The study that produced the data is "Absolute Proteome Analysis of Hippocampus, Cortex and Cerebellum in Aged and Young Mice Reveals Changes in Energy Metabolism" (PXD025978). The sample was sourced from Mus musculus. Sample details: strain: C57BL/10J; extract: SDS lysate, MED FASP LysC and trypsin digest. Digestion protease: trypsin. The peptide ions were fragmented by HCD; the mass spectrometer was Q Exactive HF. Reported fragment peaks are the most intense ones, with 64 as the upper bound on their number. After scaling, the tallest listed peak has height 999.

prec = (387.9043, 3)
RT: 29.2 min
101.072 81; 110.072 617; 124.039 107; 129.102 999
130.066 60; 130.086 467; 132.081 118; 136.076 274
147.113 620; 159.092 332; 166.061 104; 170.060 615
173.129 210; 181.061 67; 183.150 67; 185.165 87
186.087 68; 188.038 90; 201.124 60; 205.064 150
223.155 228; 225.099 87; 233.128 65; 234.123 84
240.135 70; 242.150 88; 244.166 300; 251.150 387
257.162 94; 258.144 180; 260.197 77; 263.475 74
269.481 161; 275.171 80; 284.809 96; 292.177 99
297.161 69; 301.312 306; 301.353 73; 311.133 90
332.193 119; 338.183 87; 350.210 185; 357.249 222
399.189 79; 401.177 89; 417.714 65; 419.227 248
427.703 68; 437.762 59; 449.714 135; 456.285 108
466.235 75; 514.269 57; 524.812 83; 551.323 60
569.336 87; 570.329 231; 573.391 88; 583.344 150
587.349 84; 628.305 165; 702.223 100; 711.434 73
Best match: LHSLKPEPLK, 0.99
Calculated mass: 1160.6917 Da
Mass error: -0.6 ppm
Explained intensity: 41%
Bonds covered: 8 of 9
Species: Mus musculus
Precursor neutral mass: 1160.691 Da
Order taken from the database: P6-E7
Marked peaks: 110.072: imm(H) | 129.102: y1-H2O | 130.086: y1-NH3 | 147.113: y1 | 223.155: a2 | 251.150: b2 | 260.197: y2 | 292.177: y5(2+) | 338.183: b3 | 350.210: y9(3+) | 357.249: y3 | 456.285: y8(2+) | 524.812: y9(2+) | 583.344: y5 | 711.434: y6